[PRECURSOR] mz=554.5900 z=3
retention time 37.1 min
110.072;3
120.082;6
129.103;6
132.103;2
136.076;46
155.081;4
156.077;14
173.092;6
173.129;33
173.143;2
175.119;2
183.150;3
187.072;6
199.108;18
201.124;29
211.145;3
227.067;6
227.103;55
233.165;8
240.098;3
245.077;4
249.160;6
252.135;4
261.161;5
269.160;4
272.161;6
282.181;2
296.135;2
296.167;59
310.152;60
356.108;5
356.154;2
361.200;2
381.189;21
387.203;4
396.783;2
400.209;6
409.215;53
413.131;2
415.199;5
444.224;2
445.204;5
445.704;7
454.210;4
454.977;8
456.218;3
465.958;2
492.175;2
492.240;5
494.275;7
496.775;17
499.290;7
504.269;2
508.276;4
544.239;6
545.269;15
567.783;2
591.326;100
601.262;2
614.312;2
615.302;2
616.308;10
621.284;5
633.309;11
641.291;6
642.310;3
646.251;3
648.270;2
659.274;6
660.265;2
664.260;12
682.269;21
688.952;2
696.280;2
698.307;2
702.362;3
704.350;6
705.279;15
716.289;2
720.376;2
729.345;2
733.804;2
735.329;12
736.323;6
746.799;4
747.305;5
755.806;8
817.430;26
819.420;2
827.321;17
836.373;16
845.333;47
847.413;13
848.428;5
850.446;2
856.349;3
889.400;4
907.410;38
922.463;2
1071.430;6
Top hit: EDEGPPGYPEPLAPGH - confident
Mods: none; Molecular formula: C74H104N18O26; Calculated mass: 1660.7369 Da; Intensity explained: 62%; Bond coverage: 11 of 15; Source protein: Transcription factor EB (TFEB, P19484); Residues: 406-421; Neutral mass: 1660.748 Da; Order not fixed by the main ion series: E1-D2, E3-G4, P6-G7, P14-G15
Peak labels: 110.072 is immonium H; 136.076 is immonium Y; 155.081 is internal-GP; 156.077 is y1+; 183.150 is internal-PL-CO; 187.072 is internal-EG; 199.108 is internal-PE-CO; 211.145 is internal-PL; 227.067 is b2-H2O+; 227.103 is internal-PE; 245.077 is b2+; 252.135 is internal-GPP; 282.181 is internal-PLA; 296.167 is y6++; 310.152 is y3+; 356.108 is b3-H2O+; 381.189 is y4+; 400.209 is y8-H2O++; 409.215 is y8++; 413.131 is b4-H2O+; 415.199 is internal-PPGY; 494.275 is y5+; 508.276 is internal-PEPLA; 544.239 is internal-PGYPE; 567.783 is y11++; 591.326 is y6+; 616.308 is y12++; 641.291 is internal-PPGYPE; 664.260 is b7-H2O+; 682.269 is b7+; 702.362 is y7-H2O+; 720.376 is y7+; 817.430 is y8+; 827.321 is b8-H2O+; 845.333 is b8+; 1071.430 is b10+

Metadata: The analysed material came from Homo sapiens. Tandem mass spectra were obtained by HCD.